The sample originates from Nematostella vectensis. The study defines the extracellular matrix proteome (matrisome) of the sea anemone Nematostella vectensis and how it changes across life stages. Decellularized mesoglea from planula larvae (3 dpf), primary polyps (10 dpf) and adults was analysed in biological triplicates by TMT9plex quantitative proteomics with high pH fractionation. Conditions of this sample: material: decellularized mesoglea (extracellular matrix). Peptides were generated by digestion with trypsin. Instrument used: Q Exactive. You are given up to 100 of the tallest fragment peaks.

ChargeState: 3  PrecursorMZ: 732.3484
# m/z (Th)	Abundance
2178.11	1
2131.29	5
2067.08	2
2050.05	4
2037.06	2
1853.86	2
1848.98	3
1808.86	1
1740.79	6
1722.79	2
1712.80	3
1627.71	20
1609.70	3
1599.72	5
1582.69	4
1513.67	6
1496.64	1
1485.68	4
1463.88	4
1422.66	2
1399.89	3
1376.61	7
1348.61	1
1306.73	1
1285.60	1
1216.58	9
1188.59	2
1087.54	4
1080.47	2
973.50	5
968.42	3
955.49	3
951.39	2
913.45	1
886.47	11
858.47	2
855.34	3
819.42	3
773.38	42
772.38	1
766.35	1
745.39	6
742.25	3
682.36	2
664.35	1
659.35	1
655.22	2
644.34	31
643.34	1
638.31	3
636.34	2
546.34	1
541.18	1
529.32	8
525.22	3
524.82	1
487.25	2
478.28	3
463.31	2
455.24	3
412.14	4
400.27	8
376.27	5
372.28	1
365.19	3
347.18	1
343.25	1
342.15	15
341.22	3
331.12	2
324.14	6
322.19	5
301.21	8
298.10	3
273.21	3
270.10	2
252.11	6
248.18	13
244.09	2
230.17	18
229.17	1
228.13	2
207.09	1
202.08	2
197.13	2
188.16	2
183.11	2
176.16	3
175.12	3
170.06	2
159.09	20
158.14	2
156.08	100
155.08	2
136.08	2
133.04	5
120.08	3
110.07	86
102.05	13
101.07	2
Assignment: (tmt)-AVEDEISNEC(cam)HNLLWH (0.99)
Error: -3.7 ppm
Matched intensity: 81%
Bonds covered: 15 of 15
From protein: Golgi apparatus protein 1 (NEMVEDRAFT_v1g81294, A7RHA9)
Neutral mass: 2194.023 Da
Peak assignments:
ion	m/z
imm(E)	102.05
imm(H)	110.07
imm(C(cam))	133.04
y1	156.08
imm(W)	159.09
internal-SN	202.08
internal-NL	228.13
intact tag	230.17
internal-NE	244.09
internal-HN	252.11
internal-C(cam)H-CO	270.10
a1	273.21
internal-C(cam)H	298.10
b1	301.21
y2-H2O	324.14
internal-SNE	331.12
internal-NLL	341.22
y2	342.15
internal-HNL	365.19
a2	372.28
b2	400.27
internal-C(cam)HN	412.14
y3	455.24
internal-HNLL	478.28
internal-C(cam)HNL	525.22
b3	529.32
internal-NEC(cam)H	541.18
b4	644.34
y5	682.36
a5	745.39
b5	773.38
y6	819.42
a6	858.47
b6	886.47
b7-H2O	955.49
b7	973.50
b8	1087.54
a9	1188.59
b9	1216.58
b10	1376.61
a11	1485.68
b11-NH3	1496.64
b11	1513.67
a12	1599.72
b12-H2O	1609.70
b12	1627.71
a13	1712.80
b13-H2O	1722.79
b13	1740.79
b14	1853.86